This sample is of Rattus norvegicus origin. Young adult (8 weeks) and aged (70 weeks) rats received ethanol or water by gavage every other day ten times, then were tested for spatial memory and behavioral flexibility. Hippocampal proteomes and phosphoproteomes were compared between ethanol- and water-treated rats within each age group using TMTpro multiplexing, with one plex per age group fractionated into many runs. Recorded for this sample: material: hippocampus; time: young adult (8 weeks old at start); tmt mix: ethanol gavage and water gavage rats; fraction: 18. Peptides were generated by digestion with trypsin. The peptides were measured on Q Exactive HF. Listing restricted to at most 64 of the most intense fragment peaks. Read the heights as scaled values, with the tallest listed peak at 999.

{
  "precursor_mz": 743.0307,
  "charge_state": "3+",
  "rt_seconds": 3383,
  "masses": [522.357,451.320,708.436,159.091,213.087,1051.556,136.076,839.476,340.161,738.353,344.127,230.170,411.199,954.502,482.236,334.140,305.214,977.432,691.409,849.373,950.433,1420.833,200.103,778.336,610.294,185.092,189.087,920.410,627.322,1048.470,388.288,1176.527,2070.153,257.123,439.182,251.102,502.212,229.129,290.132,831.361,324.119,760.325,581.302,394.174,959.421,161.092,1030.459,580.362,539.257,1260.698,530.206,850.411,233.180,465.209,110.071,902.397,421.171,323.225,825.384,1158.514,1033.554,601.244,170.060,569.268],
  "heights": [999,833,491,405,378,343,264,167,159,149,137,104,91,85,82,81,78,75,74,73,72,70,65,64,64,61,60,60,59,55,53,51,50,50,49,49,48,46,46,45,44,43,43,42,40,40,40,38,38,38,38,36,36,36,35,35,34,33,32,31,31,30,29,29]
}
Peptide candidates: {"TSYSPGGQAAGAQPDMWAK[+304.2071]": 0.99}
PTMs: a TMTpro tag on K19
Theoretical neutral mass: 2226.0700 Da
Mass error: +0.1 ppm
Bonds covered: 13 of 18
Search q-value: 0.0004
From protein: Prickle planar cell polarity protein 2 (Prickle2, A0ABK0LLG8)
Location: 426-444
Order taken from the database: T1-S2, Y3-S4, P5-Q8
Fragment assignments: y1 at 451.320 | y2 at 522.357 | y3 at 708.436 | y4 at 839.476 | y5 at 954.502 | y6 at 1051.556 | b2 at 189.087 | b4 at 439.182 | b8 at 778.336 | b9 at 849.373 | b10 at 920.410 | b11 at 977.432 | b12 at 1048.470 | b13 at 1176.527 | y3-17 at 691.409 | y6-18 at 1033.554 | y7-18^2 at 581.302 | b3-18 at 334.140 | b4-18 at 421.171 | b8-18 at 760.325 | b9-18 at 831.361 | b10-18 at 902.397 | b11-18 at 959.421 | b12-18 at 1030.459 | b13-18 at 1158.514 | a2 at 161.092 | internal SP at 185.092 | internal QA at 200.103 | internal PD at 213.087 | internal SY at 251.102 | internal GQA at 257.123 | internal PGGQ at 340.161 | internal PDM at 344.127 | internal PGGQA at 411.199 | internal PGGQAA at 482.236 | internal PDMW at 530.206 | internal PDMWA at 601.244 | immonium Y at 136.076 | immonium W at 159.091 | whole tag at 305.214